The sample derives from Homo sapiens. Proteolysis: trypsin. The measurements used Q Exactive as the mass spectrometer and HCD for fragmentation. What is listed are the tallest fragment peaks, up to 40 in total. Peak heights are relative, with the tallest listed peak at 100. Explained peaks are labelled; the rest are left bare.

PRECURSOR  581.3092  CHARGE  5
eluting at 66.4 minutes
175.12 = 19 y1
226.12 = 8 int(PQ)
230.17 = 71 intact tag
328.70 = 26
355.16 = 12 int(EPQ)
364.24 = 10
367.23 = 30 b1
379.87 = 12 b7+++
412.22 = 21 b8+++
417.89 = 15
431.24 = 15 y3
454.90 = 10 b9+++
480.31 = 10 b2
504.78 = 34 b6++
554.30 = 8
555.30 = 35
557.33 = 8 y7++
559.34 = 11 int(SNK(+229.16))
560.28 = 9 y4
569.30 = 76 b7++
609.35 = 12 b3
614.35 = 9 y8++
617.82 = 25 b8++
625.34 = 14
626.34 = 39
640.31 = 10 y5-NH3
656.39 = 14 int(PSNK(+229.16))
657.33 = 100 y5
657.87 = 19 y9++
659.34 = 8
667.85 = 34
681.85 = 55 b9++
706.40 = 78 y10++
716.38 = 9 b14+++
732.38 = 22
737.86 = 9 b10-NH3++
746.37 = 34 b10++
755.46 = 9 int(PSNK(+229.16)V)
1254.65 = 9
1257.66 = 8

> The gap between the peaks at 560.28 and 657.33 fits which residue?
The step is 97.05; proline (P) has residue mass 97.05 and matches it.

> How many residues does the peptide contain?
20 residues long.

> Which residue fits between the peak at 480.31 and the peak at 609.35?
Between the peaks lies a gap of 129.04, matching glutamate (E), for which the residue mass is 129.04.

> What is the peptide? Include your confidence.
(+229.16)-HLEQRDEPQEPSNK(+229.16)VPEQQR
Assignment confidence: confident

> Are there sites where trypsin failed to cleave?
After R5 and K14; 2 in total.